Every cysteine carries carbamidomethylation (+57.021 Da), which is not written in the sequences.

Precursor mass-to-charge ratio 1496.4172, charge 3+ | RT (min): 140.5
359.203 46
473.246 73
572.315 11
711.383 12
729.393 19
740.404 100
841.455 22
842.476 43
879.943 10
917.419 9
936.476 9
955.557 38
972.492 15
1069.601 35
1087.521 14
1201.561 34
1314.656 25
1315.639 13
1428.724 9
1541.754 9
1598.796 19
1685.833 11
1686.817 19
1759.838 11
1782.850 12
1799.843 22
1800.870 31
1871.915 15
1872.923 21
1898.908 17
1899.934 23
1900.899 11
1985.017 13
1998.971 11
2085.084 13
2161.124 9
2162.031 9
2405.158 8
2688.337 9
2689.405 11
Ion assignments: y3 359.203, y4 473.246, y5 572.315, b6-H2O 711.383, b6 729.393, y7 740.404, y8 841.455, b7 842.476, b15 2+ 879.943, b16 2+ 936.476, b8 955.557, y9 972.492, b9 1069.601, y10 1087.521, y11 1201.561, y12 1314.656, y14 1541.754, y15 1598.796, y16 1685.833, y17-NH3 1782.850, y17 1799.843, b17 1985.017
Proposed peptide: THLYTLILNPDNSFEILVDQYVVNSGNLLNDMTPAVNPSR (0.99)
Precursor error: -4.0 ppm | Intensity explained: 70% | Bonds covered: 20 of 39 | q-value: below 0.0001 | Precursor neutral mass: 4486.230 Da | Residues whose order the peaks leave open: T1-L6, P10-E15, V18-V23, N27-L28, P34-A35, P38-R40

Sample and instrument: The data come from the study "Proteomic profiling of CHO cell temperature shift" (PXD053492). This one is from Cricetulus griseus. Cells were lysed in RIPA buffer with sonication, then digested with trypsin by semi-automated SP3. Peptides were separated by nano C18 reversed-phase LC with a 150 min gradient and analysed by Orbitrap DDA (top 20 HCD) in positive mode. The sample: strain: CHO-K1 (monoclonal antibody producing); material: cells; medium: SFM-II; treatment: temperature shift to 31 °C. The protein sample was treated with trypsin for digestion. Instrument: Orbitrap Eclipse (fragmentation by HCD).